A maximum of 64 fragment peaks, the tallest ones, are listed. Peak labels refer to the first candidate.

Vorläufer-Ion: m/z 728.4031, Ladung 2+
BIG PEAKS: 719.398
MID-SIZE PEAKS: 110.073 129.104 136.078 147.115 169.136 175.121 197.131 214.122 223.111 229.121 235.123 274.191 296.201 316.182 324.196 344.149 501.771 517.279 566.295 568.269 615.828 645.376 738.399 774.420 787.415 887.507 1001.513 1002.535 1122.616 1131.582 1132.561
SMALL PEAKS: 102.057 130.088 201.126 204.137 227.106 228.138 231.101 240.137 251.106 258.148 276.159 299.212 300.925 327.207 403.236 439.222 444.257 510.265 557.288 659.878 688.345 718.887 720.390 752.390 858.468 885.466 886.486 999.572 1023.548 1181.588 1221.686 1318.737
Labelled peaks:
m/z 147.115: y1
m/z 276.159: y2
m/z 439.222: y3
m/z 510.265: y4
m/z 752.390: y6
m/z 1023.548: y9
m/z 1122.616: y10
m/z 1221.686: y11
m/z 1318.737: y12
m/z 659.878: y12²⁺
m/z 235.123: b2
m/z 129.104: y1-H2O
m/z 130.088: y1-NH3
m/z 258.148: y2-H2O
m/z 316.182: b3-H2O
m/z 999.572: b10-H2O
m/z 719.398: p-H2O²⁺
m/z 296.201: internal PVV
m/z 102.057: Imm-E
m/z 110.073: Imm-H
m/z 136.078: Imm-Y
Putative peptide: HPVVASIIEAYEK
Probability: 99%
Chemical formula: C67H106N16O20
Monoisotopic mass: 1454.7769 Da
Precursor error: +10.1 ppm
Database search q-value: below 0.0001
Protein: PhoH-like protein (CKN69_09720, A0A2R8A032)
Position in protein: 306-318
Order taken from the database: A5-I7, I8-E9

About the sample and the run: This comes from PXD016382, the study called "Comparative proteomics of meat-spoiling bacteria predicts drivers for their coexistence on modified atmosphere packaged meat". The sample: material: bacterial cells; medium: meat simulation medium; time: exponential growth phase. Proteolytic enzyme: trypsin. Instrument = Q Exactive HF-X; fragmentation = HCD.